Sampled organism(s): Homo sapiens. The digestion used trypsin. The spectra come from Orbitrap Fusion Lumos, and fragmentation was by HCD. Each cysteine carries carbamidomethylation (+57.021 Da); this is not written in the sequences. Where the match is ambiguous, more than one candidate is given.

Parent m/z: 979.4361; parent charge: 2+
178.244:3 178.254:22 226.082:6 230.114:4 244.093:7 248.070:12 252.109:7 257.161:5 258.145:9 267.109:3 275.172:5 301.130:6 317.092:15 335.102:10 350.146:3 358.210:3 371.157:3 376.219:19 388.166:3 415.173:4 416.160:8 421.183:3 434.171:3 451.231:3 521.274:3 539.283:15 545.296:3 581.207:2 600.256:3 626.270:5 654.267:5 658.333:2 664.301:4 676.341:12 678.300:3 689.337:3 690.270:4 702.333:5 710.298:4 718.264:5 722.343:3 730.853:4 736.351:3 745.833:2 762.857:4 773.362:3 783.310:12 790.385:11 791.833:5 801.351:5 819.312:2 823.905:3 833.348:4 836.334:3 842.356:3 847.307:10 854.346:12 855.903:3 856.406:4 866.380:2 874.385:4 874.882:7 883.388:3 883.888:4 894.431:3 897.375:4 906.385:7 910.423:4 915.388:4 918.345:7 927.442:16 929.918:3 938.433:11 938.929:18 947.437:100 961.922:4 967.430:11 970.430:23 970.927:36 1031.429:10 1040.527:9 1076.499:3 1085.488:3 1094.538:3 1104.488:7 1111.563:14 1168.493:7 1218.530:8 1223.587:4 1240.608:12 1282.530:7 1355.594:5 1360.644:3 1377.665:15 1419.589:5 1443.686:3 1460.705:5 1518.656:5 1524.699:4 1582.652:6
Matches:
#1 SCSVM[Oxidation]HEALHNHYTQK (prob. 0.99)
Mods: oxidation on M5
Chemical formula: C81H124N26O27S2
Monoisotopic mass: 1956.8571 Da
Error: +0.3 ppm
Matched intensity: 79%
Order not shown by the fragments: S1-C2
Peak assignments: p-CH4SO++ at 947.437 | p-NH3++ at 970.927 | p-H2O++ at 970.430 | y3 at 376.219 | y7 at 927.442 | y4 at 539.283 | y11 at 1377.665 | b3-H2O at 317.092 | y9 at 1111.563 | y10 at 1240.608 | y5 at 676.341 | b2 at 248.070 | b13-NH3++ at 783.310 | b8-CH4SO at 854.346 | b9-CH4SO at 967.430 | y6 at 790.385 | b9 at 1031.429 | b3 at 335.102 | b7 at 847.307 | y8 at 1040.527 | y2-NH3 at 258.145 | b4-H2O at 416.160 | b11-CH4SO at 1218.530 | b8 at 918.345 | b10-CH4SO at 1104.488 | int(HN) at 252.109 | b11 at 1282.530 | b15++ at 906.385 | b10 at 1168.493 | b13 at 1582.652 | int(HY) at 301.130 | y12-CH4SO at 1460.705 | b6 at 718.264 | b6-CH4SO at 654.267 | b12-CH4SO at 1355.594 | b13-CH4SO at 1518.656 | y2-H2O at 257.161 | b12 at 1419.589 | y2 at 275.172 | b13++ at 791.833 | y12++ at 762.857 | int(NHY) at 415.173 | y12-CH4SO++ at 730.853 | b15-H2O++ at 897.375 | y7-NH3 at 910.423 | b12++ at 710.298 | y14++ 13C at 856.406 | y10-NH3 at 1223.587 | int(TQ) at 230.114 | a6 at 690.270 | b14-H2O++ at 833.348 | y12 at 1524.699 | y9-NH3 at 1094.538 | int(HE) at 267.109 | y6-NH3 at 773.362 | y11-NH3 at 1360.644 | b14++ at 842.356 | y4-H2O at 521.274 | b4 at 434.171 | y11++ at 689.337 | int(HEAL) at 451.231 | y14++ at 855.903 | y14-CH4SO++ at 823.905 | y3-H2O at 358.210 | b5 at 581.207 | a7 at 819.312 | y5-H2O at 658.333